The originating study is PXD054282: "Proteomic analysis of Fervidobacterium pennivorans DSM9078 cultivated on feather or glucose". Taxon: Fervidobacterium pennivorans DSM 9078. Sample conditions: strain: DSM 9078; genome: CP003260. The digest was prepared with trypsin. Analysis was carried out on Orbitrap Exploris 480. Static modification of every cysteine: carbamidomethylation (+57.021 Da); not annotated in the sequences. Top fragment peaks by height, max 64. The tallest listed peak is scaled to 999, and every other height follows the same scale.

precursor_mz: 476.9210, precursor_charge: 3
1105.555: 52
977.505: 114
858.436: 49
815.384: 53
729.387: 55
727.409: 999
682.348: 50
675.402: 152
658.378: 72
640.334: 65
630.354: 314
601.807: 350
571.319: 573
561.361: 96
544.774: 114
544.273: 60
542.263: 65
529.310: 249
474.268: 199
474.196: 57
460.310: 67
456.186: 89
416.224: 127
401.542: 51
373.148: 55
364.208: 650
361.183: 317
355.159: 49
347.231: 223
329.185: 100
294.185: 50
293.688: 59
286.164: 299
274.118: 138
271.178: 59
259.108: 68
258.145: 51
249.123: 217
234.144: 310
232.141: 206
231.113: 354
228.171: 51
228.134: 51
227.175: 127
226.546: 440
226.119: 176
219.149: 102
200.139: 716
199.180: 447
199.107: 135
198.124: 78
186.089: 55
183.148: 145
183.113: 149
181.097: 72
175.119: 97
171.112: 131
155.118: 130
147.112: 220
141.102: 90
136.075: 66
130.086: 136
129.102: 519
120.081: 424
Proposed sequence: VKSWIDEPIEGR
Reliability: very high
Theoretical neutral mass: 1427.7409 Da
Mass error: +0.2 ppm
Bonds covered: 8 of 11
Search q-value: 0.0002
Protein's organism: Fervidobacterium pennivorans
Residues the ladder does not order: V1-K2, S3-I5
Peak identities: 175.119 is y1, 232.141 is y2, 361.183 is y3, 181.097 is y3^2, 474.268 is y4, 571.319 is y5, 286.164 is y5^2, 815.384 is y7, 228.171 is b2, 729.387 is b6, 858.436 is b7, 682.348 is y6-H2O
Likely interfering peptide: EFNTILSK/2 at m/z 476.26, with 147.112 is y1, 234.144 is y2, 347.231 is y3, 460.310 is y4, 561.361 is y5, 675.402 is y6